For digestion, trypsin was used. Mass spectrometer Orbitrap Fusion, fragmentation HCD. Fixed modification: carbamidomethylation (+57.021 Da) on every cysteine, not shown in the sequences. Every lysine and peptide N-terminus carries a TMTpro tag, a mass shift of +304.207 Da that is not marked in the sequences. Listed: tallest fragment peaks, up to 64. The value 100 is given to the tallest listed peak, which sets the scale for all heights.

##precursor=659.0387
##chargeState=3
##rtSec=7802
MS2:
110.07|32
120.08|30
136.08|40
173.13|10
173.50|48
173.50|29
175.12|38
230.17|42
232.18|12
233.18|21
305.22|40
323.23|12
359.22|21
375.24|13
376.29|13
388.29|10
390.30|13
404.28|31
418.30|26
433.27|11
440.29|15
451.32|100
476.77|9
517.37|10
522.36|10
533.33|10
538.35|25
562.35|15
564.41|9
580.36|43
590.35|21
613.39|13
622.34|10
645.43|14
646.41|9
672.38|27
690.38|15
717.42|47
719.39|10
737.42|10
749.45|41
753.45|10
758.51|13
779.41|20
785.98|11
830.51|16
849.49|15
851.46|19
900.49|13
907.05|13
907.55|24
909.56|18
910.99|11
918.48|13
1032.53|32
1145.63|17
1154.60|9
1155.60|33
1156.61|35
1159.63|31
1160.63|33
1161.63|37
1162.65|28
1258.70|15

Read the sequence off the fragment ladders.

Precursor m/z = 659.0387, charge = 3+, neutral mass = 1974.094 Da.

The y series goes from the C-terminus, and its starting value is water plus a proton (19.018):
y1 451.32: +432.30 = K(+304.21)
y2 580.36: +129.04 = E
y3 717.42: +137.06 = H
y4 830.51: +113.09 = L/I
Step from the final y ion to the whole peptide (MH+): 1144.59 = an unread stretch

b series, read from the N-terminus, starting from a proton (1.007):
b1 433.27: +432.26 = Q with the terminal +304.21
b3 690.38: +257.11 = a gap (could be A + W, or E + Q, in either order)
b5 918.48: +228.10 = a gap (could be D + L/I, or E + V, or M + P, or N + N, in either order)
b6 1032.53: +114.05 = N
b8 1258.70: +226.17 = perhaps L/I + L/I
(MH+ - H2O) less the final b ion: 698.39 = an unread stretch

Across the two ladders, b 1032.53 to the complement of y 830.51: 113.07 = L/I

Putting the steps together: Q[257.11 Da][228.10 Da]NLLHEK. This is not a full sequence. L = Leu or Ile.

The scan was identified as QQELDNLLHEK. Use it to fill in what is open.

QE weighs 257.101, for the gap of 257.11.
LD weighs 228.111, for the gap of 228.10.
The peptide's calculated mass is 1974.103 Da.

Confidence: almost certain, 99%
Explained peaks: 451.32 y_1, 580.36 y_2, 717.42 y_3, 359.22 y_3++, 830.51 y_4, 433.27 b_1, 690.38 b_3, 918.48 b_5, 1032.53 b_6, 1258.70 b_8, 562.35 y_2-H2O, 110.07 immonium H, 305.22 whole tag